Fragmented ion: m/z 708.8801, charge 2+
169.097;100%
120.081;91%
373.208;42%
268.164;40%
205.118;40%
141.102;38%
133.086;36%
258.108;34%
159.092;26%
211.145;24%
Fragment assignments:
205.118	y2
373.208	y4
258.108	b3
141.102	internal-PA-28
169.097	internal-PA
211.145	internal-LP
268.164	internal-PAV
120.081	imm(F)
159.092	imm(W)
Putative IDs:
* AEGLWNLFLPAVS | 0.80

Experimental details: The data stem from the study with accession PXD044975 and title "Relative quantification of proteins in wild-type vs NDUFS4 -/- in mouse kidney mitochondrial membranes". Sample source (organism): Mus musculus. Sample conditions: material: kidney mitochondrial membranes; genotype: wild type; health: healthy; time: age 4-5 weeks. The proteins had been digested by trypsin. The peptide ions were fragmented by HCD; the mass spectrometer was Q Exactive HF.